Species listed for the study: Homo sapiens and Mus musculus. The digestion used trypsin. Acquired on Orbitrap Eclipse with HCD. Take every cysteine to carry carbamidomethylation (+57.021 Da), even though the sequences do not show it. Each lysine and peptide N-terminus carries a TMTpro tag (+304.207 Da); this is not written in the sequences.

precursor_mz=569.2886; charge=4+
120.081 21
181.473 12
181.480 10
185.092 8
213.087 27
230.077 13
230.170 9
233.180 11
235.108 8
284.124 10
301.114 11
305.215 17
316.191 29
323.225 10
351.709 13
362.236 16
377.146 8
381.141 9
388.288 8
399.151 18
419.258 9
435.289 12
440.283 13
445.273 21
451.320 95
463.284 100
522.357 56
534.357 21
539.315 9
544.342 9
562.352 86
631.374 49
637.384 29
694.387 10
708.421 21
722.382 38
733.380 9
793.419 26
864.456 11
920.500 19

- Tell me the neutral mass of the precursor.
  The expression (m/z − 1.00728) × 4 evaluates to 2273.125 Da.

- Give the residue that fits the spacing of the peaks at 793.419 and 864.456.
  Gap: 71.037 | Match: alanine (A) | Residue mass: 71.037

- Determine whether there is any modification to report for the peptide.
  No, there is none to report.

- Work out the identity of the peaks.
  y(1) +K at 451.320, y(2) +A at 522.357, y(3) +D at 637.384, y(4) +A at 708.421, y(6) +PD at 920.500, b(1) +G at 362.236, b(2) +T at 463.284, b(3) +V at 562.352, b(4) +C at 722.382, b(5) +A at 793.419, b(6) +A at 864.456, b(2)-H2O at 445.273, b(3)-H2O at 544.342, a(2) at 435.289, a(3) at 534.357, a(4) at 694.387, PD-CO internal at 185.092, PD internal at 213.087, ND internal at 230.077, PDA internal at 284.124, AND internal at 301.114, NDF internal at 377.146, PDAD internal at 399.151, imm F at 120.081, intact tag at 305.215

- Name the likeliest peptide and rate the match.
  {"GTVCAANDFNPDADAK": 0.99}

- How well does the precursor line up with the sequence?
  The error is +0.4 ppm, given a calculated m/z of 569.2884.

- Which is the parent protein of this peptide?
  Annexin A6 (Anxa6, P14824, Mus musculus), residues 355 to 370; the same sequence is also encoded elsewhere (other genes: 1).

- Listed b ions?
  b1, b2, b3, b4, b5 and b6.

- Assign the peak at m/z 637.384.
  m/z 637.384: y(3), the last 3 residues (DAK), charge 1+.